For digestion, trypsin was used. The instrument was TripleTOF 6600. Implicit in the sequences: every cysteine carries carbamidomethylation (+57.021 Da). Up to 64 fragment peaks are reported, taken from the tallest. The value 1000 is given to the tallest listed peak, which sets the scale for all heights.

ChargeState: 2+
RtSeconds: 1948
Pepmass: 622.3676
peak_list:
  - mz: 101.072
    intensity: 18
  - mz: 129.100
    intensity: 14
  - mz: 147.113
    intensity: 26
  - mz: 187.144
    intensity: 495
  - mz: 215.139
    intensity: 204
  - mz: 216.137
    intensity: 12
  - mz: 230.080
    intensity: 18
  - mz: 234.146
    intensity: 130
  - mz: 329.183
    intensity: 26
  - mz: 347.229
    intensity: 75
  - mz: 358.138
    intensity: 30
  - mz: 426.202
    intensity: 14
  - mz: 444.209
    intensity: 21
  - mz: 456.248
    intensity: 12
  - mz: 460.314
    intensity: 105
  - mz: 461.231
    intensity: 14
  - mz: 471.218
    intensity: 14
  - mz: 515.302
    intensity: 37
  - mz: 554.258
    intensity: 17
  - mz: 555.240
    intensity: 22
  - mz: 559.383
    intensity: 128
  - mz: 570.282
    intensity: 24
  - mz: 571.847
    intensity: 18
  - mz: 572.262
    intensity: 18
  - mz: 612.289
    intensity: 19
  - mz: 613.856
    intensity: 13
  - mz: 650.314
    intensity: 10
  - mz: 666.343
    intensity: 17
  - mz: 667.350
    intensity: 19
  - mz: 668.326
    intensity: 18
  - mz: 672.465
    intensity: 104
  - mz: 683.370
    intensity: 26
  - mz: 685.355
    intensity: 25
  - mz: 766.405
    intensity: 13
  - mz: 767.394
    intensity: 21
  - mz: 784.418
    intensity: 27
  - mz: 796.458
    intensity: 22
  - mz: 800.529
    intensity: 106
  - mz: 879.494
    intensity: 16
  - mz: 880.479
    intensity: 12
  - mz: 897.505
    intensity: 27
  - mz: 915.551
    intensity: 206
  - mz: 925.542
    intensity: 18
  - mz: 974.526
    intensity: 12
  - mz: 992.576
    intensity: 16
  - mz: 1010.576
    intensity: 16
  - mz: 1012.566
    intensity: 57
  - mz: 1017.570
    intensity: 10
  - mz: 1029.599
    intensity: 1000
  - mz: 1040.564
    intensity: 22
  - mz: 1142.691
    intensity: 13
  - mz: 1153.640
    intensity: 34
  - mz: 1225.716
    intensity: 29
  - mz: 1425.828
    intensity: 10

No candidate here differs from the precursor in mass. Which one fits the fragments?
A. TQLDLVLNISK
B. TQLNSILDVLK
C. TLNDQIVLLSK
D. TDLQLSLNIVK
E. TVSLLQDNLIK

C - TLNDQIVLLSK.

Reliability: confident
Explained peaks: 1029.599 y9, 187.144 a2, 915.551 y8, 215.139 b2, 234.146 y2, 559.383 y5, 800.529 y7, 460.314 y4, 672.465 y6, 347.229 y3, 1012.566 y9-NH3, 515.302 y9++, 358.138 int. NDQ, 897.505 b8, 784.418 b7, 147.113 y1, 329.183 b3, 685.355 b6, 555.240 b5-NH3, 444.209 b4, 767.394 b7-NH3, 667.350 b6-H2O, 230.080 int. ND, 101.072 immonium Q, 571.847 y10++, 572.262 b5, 668.326 b6-NH3, 554.258 b5-H2O, 1010.576 b9, 879.494 b8-H2O, 992.576 b9-H2O, 471.218 int. LNDQ, 426.202 b4-H2O, 1142.691 y10, 766.405 b7-H2O, 613.856 precursor-NH3++, 216.137 y2-H2O, 456.248 int. DQIV, 880.479 b8-NH3